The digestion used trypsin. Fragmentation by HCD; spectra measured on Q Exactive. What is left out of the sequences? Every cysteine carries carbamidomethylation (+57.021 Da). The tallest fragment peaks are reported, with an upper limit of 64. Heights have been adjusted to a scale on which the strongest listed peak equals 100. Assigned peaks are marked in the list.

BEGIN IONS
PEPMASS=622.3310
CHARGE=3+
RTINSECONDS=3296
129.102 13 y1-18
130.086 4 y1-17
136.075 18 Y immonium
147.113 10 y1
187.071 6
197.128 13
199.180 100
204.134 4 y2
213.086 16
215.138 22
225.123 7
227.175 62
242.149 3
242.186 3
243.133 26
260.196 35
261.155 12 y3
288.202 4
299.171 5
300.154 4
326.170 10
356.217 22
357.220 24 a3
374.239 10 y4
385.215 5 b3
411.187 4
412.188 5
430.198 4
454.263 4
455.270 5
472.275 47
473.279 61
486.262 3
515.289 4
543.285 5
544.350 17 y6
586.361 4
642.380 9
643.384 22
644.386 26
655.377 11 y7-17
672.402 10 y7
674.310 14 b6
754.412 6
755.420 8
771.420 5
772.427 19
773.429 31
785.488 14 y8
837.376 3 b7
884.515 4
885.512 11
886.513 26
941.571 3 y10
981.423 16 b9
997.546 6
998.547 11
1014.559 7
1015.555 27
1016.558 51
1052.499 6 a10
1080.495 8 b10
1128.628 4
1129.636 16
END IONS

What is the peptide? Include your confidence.
LRN[Deamidated]SSDYSGVIQGLLGGK (confidence 95%)

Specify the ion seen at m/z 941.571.
The peak at m/z 941.571 is assigned to y10, which represents the last 10 residues (GVIQGLLGGK), charge 1+.

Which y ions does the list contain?
y1, y2, y3, y4, y6, y7, y8 and y10.

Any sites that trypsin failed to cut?
1 in total, after R2.

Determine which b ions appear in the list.
b3, b6, b7, b9 and b10.